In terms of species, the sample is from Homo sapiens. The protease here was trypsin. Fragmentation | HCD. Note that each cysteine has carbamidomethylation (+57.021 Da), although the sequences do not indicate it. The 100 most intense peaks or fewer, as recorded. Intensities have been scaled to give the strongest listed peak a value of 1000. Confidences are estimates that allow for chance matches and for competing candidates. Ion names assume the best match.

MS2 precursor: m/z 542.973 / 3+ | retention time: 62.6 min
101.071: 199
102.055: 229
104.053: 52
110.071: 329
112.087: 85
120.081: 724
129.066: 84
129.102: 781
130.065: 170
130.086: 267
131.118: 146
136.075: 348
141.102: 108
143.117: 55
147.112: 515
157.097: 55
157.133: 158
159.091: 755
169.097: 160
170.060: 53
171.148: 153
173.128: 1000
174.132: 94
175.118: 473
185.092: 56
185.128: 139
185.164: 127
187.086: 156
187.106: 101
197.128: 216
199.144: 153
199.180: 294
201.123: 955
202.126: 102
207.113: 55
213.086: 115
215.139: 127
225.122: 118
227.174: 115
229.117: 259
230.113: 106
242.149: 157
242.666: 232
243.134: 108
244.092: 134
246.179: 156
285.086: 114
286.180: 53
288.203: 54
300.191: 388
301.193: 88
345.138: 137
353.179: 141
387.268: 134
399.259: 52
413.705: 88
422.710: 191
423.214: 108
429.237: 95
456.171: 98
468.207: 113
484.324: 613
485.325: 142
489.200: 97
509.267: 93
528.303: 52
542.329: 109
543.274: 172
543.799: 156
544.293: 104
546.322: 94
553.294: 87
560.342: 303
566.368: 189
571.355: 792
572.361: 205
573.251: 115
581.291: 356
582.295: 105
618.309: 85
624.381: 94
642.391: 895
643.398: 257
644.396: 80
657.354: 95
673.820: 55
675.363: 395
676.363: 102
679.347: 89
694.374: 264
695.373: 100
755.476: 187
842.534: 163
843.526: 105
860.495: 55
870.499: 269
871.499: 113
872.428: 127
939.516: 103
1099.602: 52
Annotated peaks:
101.071: imm(Q)
102.055: imm(E)
112.087: imm(R-NH3)
173.128: a_2
174.132: a_2 isotope
175.118: y_1
201.123: b_2
202.126: b_2 isotope
242.666: y_4++
286.180: y_5++
288.203: y_2
300.191: b_3
301.193: b_3 isotope
345.138: TQD internal
387.268: y_3
399.259: b_4
429.237: VVET internal
484.324: y_4
485.325: y_4 isotope
528.303: b_5
571.355: y_5
572.361: y_5 isotope
624.381: y_6-H2O
642.391: y_6
643.398: y_6 isotope
644.396: y_6 2nd isotope
755.476: y_7
870.499: y_8
871.499: y_8 isotope
872.428: b_8
1099.602: y_10
Leading candidate: SLVVETQDLASPVLR
Estimated confidence: 99%
Runners-up: none
Theoretical neutral mass: 1625.8988 Da
Intensity explained: 41%
Bond coverage: 12 of 14
From protein: Putative malate dehydrogenase 1B (MDH1B, Q5I0G3)
Taxon: Homo sapiens
Order not shown by the fragments: S1-L2, T6-Q7